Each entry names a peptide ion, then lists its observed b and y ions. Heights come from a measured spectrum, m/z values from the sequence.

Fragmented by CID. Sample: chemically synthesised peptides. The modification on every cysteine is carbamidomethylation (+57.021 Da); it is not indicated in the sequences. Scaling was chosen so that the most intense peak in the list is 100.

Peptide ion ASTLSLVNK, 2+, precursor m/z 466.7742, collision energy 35
159.076 16 b2
260.124 5 b3
261.156 21 y2
360.224 21 y3
373.208 21 b4
387.740 47 y7++
431.256 11 y8++
460.240 11 b5
473.308 16 y4
560.340 100 y5
573.324 16 b6
672.393 26 b7
673.424 42 y6
774.472 53 y7
786.436 5 b8

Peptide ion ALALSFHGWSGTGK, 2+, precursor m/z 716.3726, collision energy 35
204.134 1 y2
256.166 17 b3
305.182 3 y3
362.203 8 y4
369.250 4 b4
415.201 7 y8++
449.235 24 y5
456.282 5 b5
488.735 5 y9++
532.251 22 y10++
588.793 50 y11++
603.350 6 b6
624.312 100 y12++
635.315 16 y6
643.320 2 b13++
680.854 15 y13++
692.336 87 y7
740.409 28 b7
797.430 10 b8
829.395 77 y8
976.464 54 y9
983.510 21 b9
1063.496 91 y10
1070.542 8 b10
1127.563 4 b11
1176.580 15 y11
1228.611 9 b12
1247.617 14 y12
1285.632 7 b13

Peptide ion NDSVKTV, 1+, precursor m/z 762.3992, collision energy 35
230.077 10 b2
317.109 8 b3
347.229 28 y3
416.178 32 b4
446.297 9 y4
533.329 23 y5
544.273 22 b5
645.320 100 b6
648.356 6 y6

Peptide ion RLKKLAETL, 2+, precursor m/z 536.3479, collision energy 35
233.150 9 y2
270.192 2 b2
320.237 1 b5++
355.755 5 b6++
362.192 4 y3
398.287 11 b3
420.277 60 b7++
433.229 1 y4
458.297 1 y8++
470.801 100 b8++
639.466 13 b5
674.408 4 y6
710.504 16 b6
802.503 2 y7
839.546 18 b7
915.587 2 y8

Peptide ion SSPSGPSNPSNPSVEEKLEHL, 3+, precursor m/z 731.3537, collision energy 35
590.814 20 y10++
600.262 90 b7
639.382 30 y5
647.836 10 y11++
714.305 50 b8
739.878 40 y13++
796.899 20 y14++
888.942 100 y16++
917.453 60 y17++
960.969 40 y18++
1009.495 60 y19++

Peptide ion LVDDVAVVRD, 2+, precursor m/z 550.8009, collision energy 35
213.160 10 b2
290.146 16 y2
328.187 4 b3
329.698 5 y6++
387.211 4 y7++
389.214 23 y3
443.214 10 b4
444.725 2 y8++
484.282 100 b9++
488.283 21 y4
494.259 10 y9++
542.282 33 b5
559.320 35 y5
613.319 12 b6
658.388 10 y6
712.388 15 b7
773.415 7 y7
811.456 11 b8
888.442 40 y8
967.557 2 b9
987.511 1 y9

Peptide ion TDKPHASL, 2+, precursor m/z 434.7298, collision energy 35
132.102 4 y1
217.082 34 b2
219.134 35 y2
290.171 13 y3
325.666 20 b6++
326.692 51 y6++
345.177 5 b3
369.182 100 b7++
384.206 14 y7++
427.230 8 y4
442.230 1 b4
524.283 50 y5
579.289 37 b5
650.326 43 b6
652.378 53 y6
737.358 7 b7
767.405 8 y7